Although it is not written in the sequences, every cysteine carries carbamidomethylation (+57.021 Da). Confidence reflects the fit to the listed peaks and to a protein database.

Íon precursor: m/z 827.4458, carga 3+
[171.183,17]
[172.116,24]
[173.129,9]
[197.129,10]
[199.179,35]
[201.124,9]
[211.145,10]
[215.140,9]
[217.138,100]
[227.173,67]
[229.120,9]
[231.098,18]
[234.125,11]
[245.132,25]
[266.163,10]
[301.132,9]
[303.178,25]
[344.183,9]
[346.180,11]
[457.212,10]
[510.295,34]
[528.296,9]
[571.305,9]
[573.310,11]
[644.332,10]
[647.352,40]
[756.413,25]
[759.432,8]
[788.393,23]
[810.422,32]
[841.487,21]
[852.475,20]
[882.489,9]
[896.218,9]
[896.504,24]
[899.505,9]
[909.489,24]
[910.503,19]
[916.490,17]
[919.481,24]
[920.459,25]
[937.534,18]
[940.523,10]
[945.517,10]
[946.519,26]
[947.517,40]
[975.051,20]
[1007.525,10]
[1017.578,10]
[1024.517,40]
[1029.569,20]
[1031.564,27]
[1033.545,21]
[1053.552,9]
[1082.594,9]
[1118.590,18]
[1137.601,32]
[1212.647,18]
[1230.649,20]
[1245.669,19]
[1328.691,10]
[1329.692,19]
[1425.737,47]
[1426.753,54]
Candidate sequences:
* MLTELEKALNSIIDVYHKYSL [99%]
Mods: none
Calculated mass: 2479.3032 Da
Backbone bonds with an ion: 12 of 20
Neutral mass: 2479.316 Da
Peak labels: 201.124 [y2-H2O+], 217.138 [a2+], 245.132 [b2+], 344.183 [internal LTE], 346.180 [b3+], 457.212 [b4-H2O+], 510.295 [y4+], 528.296 [internal VYHK], 647.352 [y5+], 810.422 [y6+], 882.489 [y15++], 909.489 [y7+], 916.490 [b8+], 1024.517 [y8+], 1029.569 [b9+], 1118.590 [y19++], 1137.601 [y9+], 1212.647 [b11-H2O+], 1230.649 [b11+]

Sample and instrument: Sample source (organism): Homo sapiens. The technique used to fragment the peptides was HCD.